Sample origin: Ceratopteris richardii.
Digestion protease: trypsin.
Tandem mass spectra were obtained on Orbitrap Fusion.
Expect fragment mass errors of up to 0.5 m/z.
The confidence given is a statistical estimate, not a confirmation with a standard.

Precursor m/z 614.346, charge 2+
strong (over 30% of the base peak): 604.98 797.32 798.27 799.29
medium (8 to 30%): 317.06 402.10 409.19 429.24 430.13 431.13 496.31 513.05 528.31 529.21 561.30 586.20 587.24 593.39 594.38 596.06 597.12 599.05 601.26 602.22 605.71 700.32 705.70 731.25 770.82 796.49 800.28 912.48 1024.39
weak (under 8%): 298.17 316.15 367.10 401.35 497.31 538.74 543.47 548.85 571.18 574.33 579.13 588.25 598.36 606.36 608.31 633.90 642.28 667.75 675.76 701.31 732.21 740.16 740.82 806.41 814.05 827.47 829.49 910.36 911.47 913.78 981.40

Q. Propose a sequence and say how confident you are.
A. TTLIVNPQWR
Confidence: 99%
Alternatives: none

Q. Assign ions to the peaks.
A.
586.20 → y4
700.32 → y5
912.48 → y7
316.15 → b3
429.24 → b4
528.31 → b5
642.28 → b6
298.17 → b3-H2O
604.98 → precursor-H2O^2+
701.31 → y5 iso1

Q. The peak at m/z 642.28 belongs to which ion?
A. The identity of the m/z 642.28 peak is b6: the first 6 residues (TTLIVN), charge 1+.

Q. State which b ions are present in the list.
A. b3, b4, b5 and b6.

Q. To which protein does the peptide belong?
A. DUF1995 domain-containing protein (KP509_01G104600, A0A8T2VJG8), residues 186 to 195.